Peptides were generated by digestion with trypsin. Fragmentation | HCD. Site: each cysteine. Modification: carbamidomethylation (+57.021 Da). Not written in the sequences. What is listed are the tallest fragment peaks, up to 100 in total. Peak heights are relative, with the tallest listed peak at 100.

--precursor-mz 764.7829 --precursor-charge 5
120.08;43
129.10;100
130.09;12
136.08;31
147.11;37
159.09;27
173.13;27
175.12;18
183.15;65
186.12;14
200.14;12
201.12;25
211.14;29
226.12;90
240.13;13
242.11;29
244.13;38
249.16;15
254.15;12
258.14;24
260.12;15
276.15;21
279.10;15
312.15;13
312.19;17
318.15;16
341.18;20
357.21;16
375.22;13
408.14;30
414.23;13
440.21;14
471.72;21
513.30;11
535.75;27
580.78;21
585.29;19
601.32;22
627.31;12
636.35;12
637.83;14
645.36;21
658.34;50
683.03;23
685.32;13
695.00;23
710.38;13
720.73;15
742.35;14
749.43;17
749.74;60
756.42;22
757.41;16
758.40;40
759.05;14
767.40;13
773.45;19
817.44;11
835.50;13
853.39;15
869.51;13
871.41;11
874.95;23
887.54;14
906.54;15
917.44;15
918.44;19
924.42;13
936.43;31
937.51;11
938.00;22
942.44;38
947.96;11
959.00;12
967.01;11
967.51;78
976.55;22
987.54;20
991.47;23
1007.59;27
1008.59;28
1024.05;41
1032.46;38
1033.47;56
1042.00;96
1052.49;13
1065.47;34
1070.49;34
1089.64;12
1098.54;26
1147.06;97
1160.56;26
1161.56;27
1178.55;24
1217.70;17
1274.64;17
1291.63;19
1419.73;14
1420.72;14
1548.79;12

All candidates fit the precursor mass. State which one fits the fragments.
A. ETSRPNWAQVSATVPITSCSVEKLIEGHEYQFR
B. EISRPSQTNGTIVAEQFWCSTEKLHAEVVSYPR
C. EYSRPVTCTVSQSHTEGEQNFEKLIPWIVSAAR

Chosen: A (ETSRPNWAQVSATVPITSCSVEKLIEGHEYQFR).

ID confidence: firm
Matched peaks: y1 +R 175.12, y5 742.35, y6^2 +H 440.21, y7 +G 936.43, y8 +E 1065.47, y9 +I 1178.55, y10 +L 1291.63, y11 +K 1419.73, y11^2 710.38, y12 +E 1548.79, y15^2 +CSV 947.96, y16^2 +S 991.47, y17^2 +T 1042.00, y17^3 695.00, y18^2 +I 1098.54, y19^2 +P 1147.06, b6 685.32, b7 +W 871.41, b8 +A 942.44, b8^2 471.72, b9 +Q 1070.49, b9^2 535.75, b10^2 +V 585.29, y9-H2O 1160.56, y9-H2O^2 580.78, b7-H2O 853.39, b8-H2O 924.42, b9-H2O 1052.49, int VSA-H2O 240.13, int SAT-H2O 242.11, int VSA 258.14, int SAT 260.12, int PIT 312.19, int VEK 357.21, imm(F) 120.08, imm(Y) 136.08, imm(W) 159.09, y9-H2O+i 1161.56